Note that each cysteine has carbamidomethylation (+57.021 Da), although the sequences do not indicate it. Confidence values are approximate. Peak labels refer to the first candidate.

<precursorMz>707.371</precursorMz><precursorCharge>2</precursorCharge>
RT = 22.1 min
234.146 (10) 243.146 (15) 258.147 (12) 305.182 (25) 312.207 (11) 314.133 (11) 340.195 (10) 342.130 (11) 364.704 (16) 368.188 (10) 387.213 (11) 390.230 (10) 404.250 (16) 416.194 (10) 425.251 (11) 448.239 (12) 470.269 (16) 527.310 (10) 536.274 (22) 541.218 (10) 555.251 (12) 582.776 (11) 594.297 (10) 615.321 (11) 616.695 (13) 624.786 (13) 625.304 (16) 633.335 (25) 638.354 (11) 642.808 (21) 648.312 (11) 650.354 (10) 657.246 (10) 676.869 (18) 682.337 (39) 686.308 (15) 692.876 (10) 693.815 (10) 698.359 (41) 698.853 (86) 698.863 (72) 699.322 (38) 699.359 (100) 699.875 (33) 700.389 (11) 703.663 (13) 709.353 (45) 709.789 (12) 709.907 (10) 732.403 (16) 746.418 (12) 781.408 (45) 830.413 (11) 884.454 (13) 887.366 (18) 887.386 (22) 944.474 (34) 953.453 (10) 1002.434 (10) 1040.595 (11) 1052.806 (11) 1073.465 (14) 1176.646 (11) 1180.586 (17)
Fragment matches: 234.146 is y2 +SK | 305.182 is y3 +A | 404.250 is y4 +V | 682.337 is y6 +YD | 781.408 is y7 +V | 944.474 is y8 +Y | 243.146 is b2 +KN | 470.269 is b4 +NL | 633.335 is b5 +Y | 732.403 is b6 +V | 448.239 is b7++ +Y | 1180.586 is b10 +DVA | 615.321 is b5-H2O | 625.304 is b11-H2O++ | 698.359 is p-H2O++ | 698.863 is p-NH3++ | 258.147 is internal VAS | 699.359 is p-NH3++ isotope
Putative IDs:
  KNNLYVYDVASK: 0.99
PTMs: none
Chemical formula: C64H100N16O20
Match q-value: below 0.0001
Neutral mass: 1412.727 Da

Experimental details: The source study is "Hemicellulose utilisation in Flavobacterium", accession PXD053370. Material from Flavobacterium sp. F52 was analysed. Sample details: strain: DSM2064 (UW101); material: whole cells; medium: minimal A medium with xyloglucan. Digestion: trypsin. Mass spectrometer: Orbitrap Fusion.